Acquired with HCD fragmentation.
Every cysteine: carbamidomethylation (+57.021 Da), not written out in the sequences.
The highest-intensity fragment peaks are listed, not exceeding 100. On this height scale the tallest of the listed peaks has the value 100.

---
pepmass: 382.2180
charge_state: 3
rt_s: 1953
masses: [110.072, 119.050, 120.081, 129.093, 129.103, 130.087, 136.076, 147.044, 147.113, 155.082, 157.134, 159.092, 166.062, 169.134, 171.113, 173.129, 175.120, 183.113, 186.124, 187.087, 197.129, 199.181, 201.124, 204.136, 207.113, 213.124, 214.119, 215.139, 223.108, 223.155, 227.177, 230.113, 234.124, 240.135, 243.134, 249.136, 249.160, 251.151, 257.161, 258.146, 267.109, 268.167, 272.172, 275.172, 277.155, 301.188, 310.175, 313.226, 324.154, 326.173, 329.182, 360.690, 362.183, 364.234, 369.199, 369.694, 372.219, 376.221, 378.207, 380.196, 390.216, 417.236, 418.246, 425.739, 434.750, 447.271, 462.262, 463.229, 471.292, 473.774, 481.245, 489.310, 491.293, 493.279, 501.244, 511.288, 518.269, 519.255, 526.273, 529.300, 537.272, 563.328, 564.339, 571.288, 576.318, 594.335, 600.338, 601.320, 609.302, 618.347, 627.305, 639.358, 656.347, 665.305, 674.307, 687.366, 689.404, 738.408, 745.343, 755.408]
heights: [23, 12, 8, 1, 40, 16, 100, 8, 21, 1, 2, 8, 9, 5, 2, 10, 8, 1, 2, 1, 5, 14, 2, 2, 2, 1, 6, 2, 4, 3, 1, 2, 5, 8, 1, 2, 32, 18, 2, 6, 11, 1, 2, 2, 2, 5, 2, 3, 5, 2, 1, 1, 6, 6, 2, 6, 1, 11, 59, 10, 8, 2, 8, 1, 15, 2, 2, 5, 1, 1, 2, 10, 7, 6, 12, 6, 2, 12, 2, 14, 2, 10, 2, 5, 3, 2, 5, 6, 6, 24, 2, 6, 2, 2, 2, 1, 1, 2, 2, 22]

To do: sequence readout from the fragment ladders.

For the precursor at m/z 382.2180 in charge state 3+, the neutral mass is 1143.632 Da.

y ladder as read from the C-terminus, with water plus a proton (19.018) as the base:
y1 147.113: +128.095 = K
y2 275.172: +128.059 = Q
y3 376.221: +101.049 = T
y4 489.310: +113.089 = L/I
y5 618.347: +129.037 = E
y6 755.408: +137.061 = H
Difference between MH+ and the last y ion: 389.23 = an unassigned stretch

b ions, from the N-terminus, starting at a proton (1.007):
b2 277.155: +276.148 = a gap (could be L/I + Y, in either order)
b ion 656.347: +379.192 = an unassigned stretch

Given the precursor mass, the b ion at 277.155 and the y ion at 755.408 break bonds that are 113.08 apart: L/I

Putting the steps together: <276.148>LHELTQK. This is not a full sequence. Each L may be isoleucine.

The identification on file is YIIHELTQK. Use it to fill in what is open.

Gap 276.148 -> YI (276.147)
The peptide's calculated mass is 1143.629 Da.

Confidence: firm
Assignments: 147.113 -> y1+ | 275.172 -> y2+ | 376.221 -> y3+ | 489.310 -> y4+ | 618.347 -> y5+ | 755.408 -> y6+ | 378.207 -> y6++ | 434.750 -> y7++ | 491.293 -> y8++ | 277.155 -> b2+ | 656.347 -> b5+ | 129.103 -> y1-H2O+ | 130.087 -> y1-NH3+ | 257.161 -> y2-H2O+ | 258.146 -> y2-NH3+ | 471.292 -> y4-H2O+ | 600.338 -> y5-H2O+ | 601.320 -> y5-NH3+ | 369.199 -> y6-H2O++ | 369.694 -> y6-NH3++ | 425.739 -> y7-H2O++ | 249.160 -> a2+ | 197.129 -> internal LT-H2O | 199.181 -> internal II-CO | 215.139 -> internal LT | 223.155 -> internal IH-CO | 227.177 -> internal II | 230.113 -> internal TQ | 243.134 -> internal EL | 251.151 -> internal IH | 267.109 -> internal HE | 362.183 -> internal IHE-H2O | 364.234 -> internal IIH | 380.196 -> internal IHE | 481.245 -> internal HELT | 493.279 -> internal IIHE | 110.072 -> immonium H | 136.076 -> immonium Y